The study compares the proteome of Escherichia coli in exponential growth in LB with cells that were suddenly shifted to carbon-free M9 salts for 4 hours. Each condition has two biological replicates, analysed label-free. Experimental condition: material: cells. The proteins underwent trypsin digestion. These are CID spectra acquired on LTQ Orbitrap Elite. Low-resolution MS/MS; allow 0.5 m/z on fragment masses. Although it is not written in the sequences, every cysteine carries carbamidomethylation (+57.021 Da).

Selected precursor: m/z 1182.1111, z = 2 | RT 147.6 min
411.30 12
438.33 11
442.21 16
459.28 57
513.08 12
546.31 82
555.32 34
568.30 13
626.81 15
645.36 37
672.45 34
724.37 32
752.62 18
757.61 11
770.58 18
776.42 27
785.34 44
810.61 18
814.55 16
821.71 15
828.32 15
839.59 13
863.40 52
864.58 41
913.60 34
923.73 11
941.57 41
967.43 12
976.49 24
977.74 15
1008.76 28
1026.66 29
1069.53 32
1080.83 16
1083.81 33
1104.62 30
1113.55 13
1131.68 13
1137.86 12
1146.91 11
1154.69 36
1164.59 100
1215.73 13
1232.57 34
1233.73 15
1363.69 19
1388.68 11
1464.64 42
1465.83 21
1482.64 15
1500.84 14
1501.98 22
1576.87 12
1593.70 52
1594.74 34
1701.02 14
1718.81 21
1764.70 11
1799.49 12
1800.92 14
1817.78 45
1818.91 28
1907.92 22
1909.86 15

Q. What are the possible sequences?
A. GATLIGSGIETMQQISMVGNDLK
Conf.: 99%

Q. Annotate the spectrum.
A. 546.31 y5, 863.40 y8, 1593.70 y14, 1817.78 b18, 1464.64 y13, 645.36 y6, 1594.74 y14 13C, 1232.57 y11, 1104.62 y10, 1818.91 b18 13C, 776.42 y7, 976.49 y9, 1907.92 y18, 1718.81 b17, 1465.83 y13 13C, 1363.69 y12, 770.58 b9, 1482.64 b15-H2O, 1233.73 y11 13C, 1500.84 b15, 1800.92 b18-NH3, 1131.68 b12, 1113.55 b12-H2O, 438.33 b5-H2O

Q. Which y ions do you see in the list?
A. y5, y6, y7, y8, y9, y10, y11, y12, y13, y14 and y18.

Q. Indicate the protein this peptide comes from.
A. Metalloprotease TldD (tldD, P0AGG8), residues 424 to 446.

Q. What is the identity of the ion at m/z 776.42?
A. What appears at m/z 776.42 is y7, namely the last 7 residues (MVGNDLK), charge 1+.

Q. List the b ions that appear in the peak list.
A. b9, b12, b15, b17 and b18.